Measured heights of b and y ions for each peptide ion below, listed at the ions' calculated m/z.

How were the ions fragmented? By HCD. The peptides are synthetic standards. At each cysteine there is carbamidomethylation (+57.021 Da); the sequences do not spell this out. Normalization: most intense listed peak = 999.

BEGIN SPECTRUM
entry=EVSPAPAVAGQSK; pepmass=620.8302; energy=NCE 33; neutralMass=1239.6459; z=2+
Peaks
pic 147.113 / 30 = y1+
pic 229.118 / 160 = b2+
pic 234.145 / 50 = y2+
pic 316.150 / 50 = b3+
pic 362.203 / 20 = y3+
pic 379.214 / 629 = y8++
pic 414.732 / 70 = y9++
pic 419.225 / 130 = y4+
pic 463.259 / 150 = y10++
pic 490.262 / 230 = y5+
pic 506.775 / 130 = y11++
pic 589.330 / 140 = y6+
pic 660.367 / 100 = y7+
pic 757.420 / 999 = y8+
pic 828.457 / 150 = y9+
pic 925.510 / 340 = y10+
pic 1012.542 / 190 = y11+
END SPECTRUM

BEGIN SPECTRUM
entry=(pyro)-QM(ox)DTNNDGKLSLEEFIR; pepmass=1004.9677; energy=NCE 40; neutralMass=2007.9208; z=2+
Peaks
pic 175.119 / 739 = y1+
pic 259.075 / 310 = b2+
pic 288.203 / 150 = y2+
pic 374.102 / 190 = b3+
pic 435.271 / 360 = y3+
pic 475.149 / 140 = b4+
pic 564.314 / 390 = y4+
pic 693.357 / 310 = y5+
pic 806.441 / 300 = y6+
pic 893.473 / 999 = y7+
pic 1006.557 / 979 = y8+
pic 1134.652 / 130 = y9+
pic 1191.673 / 480 = y10+
pic 1306.700 / 190 = y11+
pic 1420.743 / 110 = y12+
pic 1534.786 / 30 = y13+
END SPECTRUM

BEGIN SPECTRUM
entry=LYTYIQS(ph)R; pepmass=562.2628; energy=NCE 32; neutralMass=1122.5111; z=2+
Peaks
pic 175.119 / 240 = y1+
pic 277.155 / 829 = b2+
pic 342.117 / 80 = y2+
pic 378.202 / 290 = b3+
pic 470.176 / 70 = y3+
pic 583.260 / 420 = y4+
pic 746.323 / 410 = y5+
pic 847.371 / 999 = y6+
pic 1010.434 / 140 = y7+
END SPECTRUM

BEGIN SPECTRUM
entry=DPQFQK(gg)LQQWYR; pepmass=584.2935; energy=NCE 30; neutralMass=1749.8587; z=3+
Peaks
pic 175.119 / 230 = y1+
pic 213.087 / 150 = b2+
pic 326.664 / 30 = y4++
pic 338.182 / 260 = y2+
pic 341.146 / 230 = b3+
pic 429.709 / 50 = b6++
pic 447.235 / 30 = y6++
pic 486.251 / 40 = b7++
pic 488.214 / 120 = b4+
pic 524.262 / 599 = y3+
pic 550.280 / 40 = b8++
pic 568.304 / 130 = y7++
pic 616.273 / 170 = b5+
pic 632.333 / 90 = y8++
pic 652.320 / 999 = y4+
pic 705.867 / 260 = y9++
pic 769.897 / 60 = y10++
pic 780.379 / 839 = y5+
pic 858.410 / 120 = b6+
pic 893.463 / 340 = y6+
pic 971.495 / 60 = b7+
pic 1135.601 / 100 = y7+
END SPECTRUM

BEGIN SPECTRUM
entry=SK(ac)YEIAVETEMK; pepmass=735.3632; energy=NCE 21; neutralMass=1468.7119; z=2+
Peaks
pic 147.113 / 40 = y1+
pic 258.145 / 889 = b2+
pic 421.208 / 190 = b3+
pic 508.244 / 110 = y4+
pic 550.251 / 200 = b4+
pic 637.286 / 180 = y5+
pic 663.335 / 170 = b5+
pic 691.847 / 80 = y11++
pic 734.372 / 140 = b6+
pic 736.355 / 190 = y6+
pic 807.392 / 529 = y7+
pic 833.440 / 40 = b7+
pic 920.476 / 220 = y8+
pic 962.483 / 40 = b8+
pic 1049.518 / 420 = y9+
pic 1212.582 / 999 = y10+
END SPECTRUM

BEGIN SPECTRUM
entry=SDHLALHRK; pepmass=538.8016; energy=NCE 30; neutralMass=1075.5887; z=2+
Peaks
pic 147.113 / 68 = y1+
pic 303.214 / 91 = y2+
pic 340.125 / 659 = b3+
pic 369.243 / 45 = y6++
pic 437.772 / 999 = y7++
pic 440.273 / 204 = y3+
pic 453.209 / 227 = b4+
pic 465.749 / 159 = b8++
pic 495.286 / 45 = y8++
pic 524.246 / 227 = b5+
pic 553.357 / 272 = y4+
pic 624.394 / 863 = y5+
pic 637.330 / 91 = b6+
pic 737.478 / 545 = y6+
pic 774.389 / 45 = b7+
pic 874.537 / 45 = y7+
END SPECTRUM

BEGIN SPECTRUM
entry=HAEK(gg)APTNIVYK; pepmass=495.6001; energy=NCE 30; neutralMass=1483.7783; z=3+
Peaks
pic 147.113 / 300 = y1+
pic 209.103 / 340 = b2+
pic 290.646 / 190 = b4++
pic 310.176 / 420 = y2+
pic 326.164 / 430 = b5++
pic 338.146 / 120 = b3+
pic 374.690 / 120 = b6++
pic 409.245 / 260 = y3+
pic 417.740 / 709 = y7++
pic 425.214 / 120 = b7++
pic 482.236 / 60 = b8++
pic 522.329 / 100 = y4+
pic 538.778 / 130 = b9++
pic 574.327 / 50 = y9++
pic 580.284 / 160 = b4+
pic 588.312 / 40 = b10++
pic 636.372 / 340 = y5+
pic 638.848 / 10 = y10++
pic 651.321 / 430 = b5+
pic 737.419 / 310 = y6+
pic 834.472 / 999 = y7+
pic 849.421 / 20 = b7+
pic 905.509 / 90 = y8+
pic 963.464 / 20 = b8+
END SPECTRUM

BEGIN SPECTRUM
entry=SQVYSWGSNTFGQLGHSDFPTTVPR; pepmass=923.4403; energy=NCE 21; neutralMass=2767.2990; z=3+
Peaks
pic 216.098 / 599 = b2+
pic 315.166 / 599 = b3+
pic 478.230 / 200 = b4+
pic 565.262 / 100 = b5+
pic 937.463 / 100 = y17++
pic 980.979 / 200 = y18++
pic 1009.490 / 999 = y19++
pic 1102.530 / 500 = y20++
pic 1146.046 / 699 = y21++
pic 1227.577 / 799 = y22++
pic 1277.111 / 400 = y23++
END SPECTRUM

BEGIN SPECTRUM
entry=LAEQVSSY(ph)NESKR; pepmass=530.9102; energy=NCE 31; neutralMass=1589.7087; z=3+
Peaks
pic 175.119 / 90 = y1+
pic 185.128 / 370 = b2+
pic 303.214 / 30 = y2+
pic 314.171 / 70 = b3+
pic 390.246 / 100 = y3+
pic 438.684 / 70 = y6++
pic 442.230 / 50 = b4+
pic 482.200 / 230 = y7++
pic 519.289 / 50 = y4+
pic 525.716 / 999 = y8++
pic 575.250 / 490 = y9++
pic 633.331 / 110 = y5+
pic 639.280 / 80 = y10++
pic 703.801 / 270 = y11++
pic 739.320 / 470 = y12++
pic 876.361 / 100 = y6+
pic 963.393 / 180 = y7+
pic 1050.425 / 519 = y8+
pic 1149.494 / 140 = y9+
END SPECTRUM

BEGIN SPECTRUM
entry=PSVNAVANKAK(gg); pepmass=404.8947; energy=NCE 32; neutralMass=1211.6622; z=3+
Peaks
pic 185.092 / 230 = b2+
pic 261.156 / 130 = y1+
pic 284.160 / 120 = b3+
pic 332.193 / 160 = y2+
pic 398.203 / 519 = b4+
pic 441.246 / 250 = b9++
pic 460.288 / 210 = y3+
pic 469.241 / 999 = b5+
pic 476.764 / 20 = b10++
pic 568.309 / 80 = b6+
pic 574.331 / 170 = y4+
pic 645.368 / 400 = y5+
pic 744.436 / 40 = y6+
pic 815.473 / 80 = y7+
END SPECTRUM

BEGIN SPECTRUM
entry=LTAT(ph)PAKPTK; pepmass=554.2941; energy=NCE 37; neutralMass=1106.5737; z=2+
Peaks
pic 147.113 / 250 = y1+
pic 215.139 / 509 = b2+
pic 248.160 / 140 = y2+
pic 321.203 / 100 = y6++
pic 345.213 / 789 = y3+
pic 473.308 / 230 = y4+
pic 497.752 / 100 = y9++
pic 544.345 / 80 = y5+
pic 641.398 / 999 = y6+
pic 893.449 / 90 = y8+
pic 994.497 / 60 = y9+
END SPECTRUM